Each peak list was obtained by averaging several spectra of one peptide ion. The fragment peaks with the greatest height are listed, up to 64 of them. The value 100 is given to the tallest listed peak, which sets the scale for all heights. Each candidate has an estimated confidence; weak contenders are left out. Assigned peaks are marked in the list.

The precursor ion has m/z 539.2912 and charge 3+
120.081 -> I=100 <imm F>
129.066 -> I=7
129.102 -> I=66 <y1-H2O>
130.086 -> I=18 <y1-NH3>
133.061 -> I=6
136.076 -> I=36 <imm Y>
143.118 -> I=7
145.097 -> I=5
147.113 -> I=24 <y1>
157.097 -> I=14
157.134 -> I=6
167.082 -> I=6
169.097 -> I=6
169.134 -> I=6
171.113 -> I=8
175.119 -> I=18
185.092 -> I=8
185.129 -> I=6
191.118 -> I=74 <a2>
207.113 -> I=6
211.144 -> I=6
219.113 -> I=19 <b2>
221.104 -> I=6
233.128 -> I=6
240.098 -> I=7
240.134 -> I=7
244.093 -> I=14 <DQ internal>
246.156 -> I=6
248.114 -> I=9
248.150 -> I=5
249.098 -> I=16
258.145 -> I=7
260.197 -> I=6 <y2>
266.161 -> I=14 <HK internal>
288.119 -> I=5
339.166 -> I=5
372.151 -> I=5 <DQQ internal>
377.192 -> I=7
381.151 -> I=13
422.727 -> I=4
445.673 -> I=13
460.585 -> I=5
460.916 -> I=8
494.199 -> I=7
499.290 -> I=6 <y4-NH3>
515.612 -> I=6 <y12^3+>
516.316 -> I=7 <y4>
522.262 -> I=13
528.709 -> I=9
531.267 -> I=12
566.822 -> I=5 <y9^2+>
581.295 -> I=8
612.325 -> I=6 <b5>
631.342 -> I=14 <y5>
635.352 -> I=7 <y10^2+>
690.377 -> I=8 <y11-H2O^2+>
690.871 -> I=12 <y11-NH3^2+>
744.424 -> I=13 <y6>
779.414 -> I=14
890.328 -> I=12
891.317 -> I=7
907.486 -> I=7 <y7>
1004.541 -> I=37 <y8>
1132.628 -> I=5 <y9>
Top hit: AFQHKPYLDQQLK 0.99
Mods: none; Formula: C75H114N20O20; Calculated mass: 1614.8518 Da; Species: Escherichia coli; Stretches of unproven order: none

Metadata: Sampled organism(s): Escherichia coli. Fragmentation technique: HCD.